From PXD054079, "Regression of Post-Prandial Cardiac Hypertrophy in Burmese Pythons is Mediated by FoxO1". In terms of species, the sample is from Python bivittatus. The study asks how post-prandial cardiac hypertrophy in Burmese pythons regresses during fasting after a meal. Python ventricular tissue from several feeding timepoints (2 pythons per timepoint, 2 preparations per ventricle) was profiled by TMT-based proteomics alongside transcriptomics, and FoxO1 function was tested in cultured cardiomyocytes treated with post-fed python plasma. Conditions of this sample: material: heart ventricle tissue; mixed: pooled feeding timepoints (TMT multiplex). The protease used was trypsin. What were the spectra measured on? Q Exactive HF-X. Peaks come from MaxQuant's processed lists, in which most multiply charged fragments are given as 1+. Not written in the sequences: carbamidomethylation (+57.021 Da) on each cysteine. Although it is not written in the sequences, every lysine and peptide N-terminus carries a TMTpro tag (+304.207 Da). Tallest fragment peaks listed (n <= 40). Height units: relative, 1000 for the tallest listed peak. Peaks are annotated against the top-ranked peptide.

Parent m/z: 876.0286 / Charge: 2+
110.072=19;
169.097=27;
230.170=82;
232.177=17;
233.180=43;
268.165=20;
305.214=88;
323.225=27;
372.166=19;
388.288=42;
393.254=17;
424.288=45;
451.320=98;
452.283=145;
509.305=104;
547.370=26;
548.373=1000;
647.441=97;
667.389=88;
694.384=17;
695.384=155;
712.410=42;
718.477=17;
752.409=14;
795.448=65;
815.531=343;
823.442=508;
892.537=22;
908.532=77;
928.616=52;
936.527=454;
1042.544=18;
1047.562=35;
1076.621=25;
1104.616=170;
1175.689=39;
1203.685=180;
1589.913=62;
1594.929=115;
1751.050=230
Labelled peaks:
451.320,y1 +K
548.373,y2 +P
647.441,y3 +V
718.477,y4 +A
815.531,y5 +P
928.616,y6 +L
452.283,b1 +F
509.305,b2 +G
695.384,b3 +W
823.442,b4 +Q
936.527,b5 +L
1104.616,b7 +PA
1203.685,b8 +V
424.288,a1
667.389,a3
795.448,a4
908.532,a5
1076.621,a7
1175.689,a8
1751.050,precursor
169.097,internal PA
268.165,internal PAV
372.166,internal GWQ
305.214,intact tag
Assignment: FGWQLPAVPK [almost certain]
Error: -0.0 ppm
Share of listed intensity explained: 87%
Bond coverage: 9 of 9
Neutral mass: 1750.043 Da
Cleavage: one end was not made by the enzyme